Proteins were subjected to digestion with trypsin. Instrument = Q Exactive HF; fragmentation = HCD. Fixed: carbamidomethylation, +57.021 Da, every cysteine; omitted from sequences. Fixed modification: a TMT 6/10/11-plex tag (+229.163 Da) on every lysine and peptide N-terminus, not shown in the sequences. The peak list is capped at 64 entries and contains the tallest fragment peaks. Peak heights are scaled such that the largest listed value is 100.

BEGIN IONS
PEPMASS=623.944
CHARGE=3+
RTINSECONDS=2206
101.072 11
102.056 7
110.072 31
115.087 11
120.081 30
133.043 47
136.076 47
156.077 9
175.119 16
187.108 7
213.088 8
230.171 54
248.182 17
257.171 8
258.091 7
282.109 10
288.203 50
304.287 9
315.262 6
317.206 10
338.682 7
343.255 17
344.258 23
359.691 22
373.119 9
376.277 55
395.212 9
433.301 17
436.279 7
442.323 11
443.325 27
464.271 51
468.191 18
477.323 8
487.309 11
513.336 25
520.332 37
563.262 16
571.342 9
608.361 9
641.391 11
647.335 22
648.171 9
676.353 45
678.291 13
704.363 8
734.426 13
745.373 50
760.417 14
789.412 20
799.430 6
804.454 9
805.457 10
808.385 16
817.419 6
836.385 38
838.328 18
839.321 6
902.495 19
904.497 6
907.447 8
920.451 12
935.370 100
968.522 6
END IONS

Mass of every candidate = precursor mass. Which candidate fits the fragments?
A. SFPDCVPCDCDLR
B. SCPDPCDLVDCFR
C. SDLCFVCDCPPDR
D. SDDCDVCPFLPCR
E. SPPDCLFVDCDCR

A, SFPDCVPCDCDLR.

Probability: 99%
Peak annotations: Imm-F = 120.081, Imm-C(cam) = 133.043, y1 = 175.119, whole tag = 230.171, y2 = 288.203, b1 = 317.206, internal PDC = 373.119, a2 = 436.279, b2 = 464.271, y7²⁺ = 468.191, y4 = 563.262, b4 = 676.353, y5 = 678.291, a5 = 808.385, b5 = 836.385, y6 = 838.328, y7 = 935.370